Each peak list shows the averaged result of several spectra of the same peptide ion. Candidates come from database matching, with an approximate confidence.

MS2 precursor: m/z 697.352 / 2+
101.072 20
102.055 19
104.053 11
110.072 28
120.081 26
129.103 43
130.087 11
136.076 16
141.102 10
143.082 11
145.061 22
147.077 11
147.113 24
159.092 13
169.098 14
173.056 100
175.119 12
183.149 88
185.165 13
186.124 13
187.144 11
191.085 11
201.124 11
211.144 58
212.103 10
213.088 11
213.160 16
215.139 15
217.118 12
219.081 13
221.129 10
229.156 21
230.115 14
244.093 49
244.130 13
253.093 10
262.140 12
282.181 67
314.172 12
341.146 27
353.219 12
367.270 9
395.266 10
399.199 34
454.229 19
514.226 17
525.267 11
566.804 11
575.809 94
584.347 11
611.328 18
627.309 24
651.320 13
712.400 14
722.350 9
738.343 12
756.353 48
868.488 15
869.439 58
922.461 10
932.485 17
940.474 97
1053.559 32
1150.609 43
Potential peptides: {"(+43.01)-EAPLAIELDHDK": "99%"}
Formula: C60H96N16O22
Monoisotopic mass: 1392.6885 Da
Matched intensity: 74%
Bonds covered: 11 of 11
Protein match: Large ribosomal subunit protein bL25 (rplY, P68919)
Protein positions: 35-46
Species: Escherichia coli
Order taken from the database: none
Fragment assignments:
m/z 147.113: y1
m/z 262.140: y2
m/z 399.199: y3
m/z 514.226: y4
m/z 627.309: y5
m/z 756.353: y6
m/z 869.439: y7
m/z 940.474: y8
m/z 1053.559: y9
m/z 1150.609: y10
m/z 575.809: y10 2+
m/z 611.328: y11 2+
m/z 173.056: b1
m/z 244.093: b2
m/z 341.146: b3
m/z 454.229: b4
m/z 525.267: b5
m/z 129.103: y1-H2O
m/z 130.087: y1-NH3
m/z 244.130: y2-H2O
m/z 738.343: y6-H2O
m/z 922.461: y8-H2O
m/z 145.061: a1
m/z 141.102: AP-CO internal
m/z 169.098: AP internal
m/z 183.149: PL-CO internal
m/z 211.144: PL internal
m/z 253.093: DH internal
m/z 282.181: APL internal
m/z 314.172: AIE internal
m/z 353.219: APLA internal
m/z 395.266: PLAI internal
m/z 102.055: E immonium
m/z 110.072: H immonium

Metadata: Taxon: Escherichia coli. Spectra were acquired by HCD fragmentation.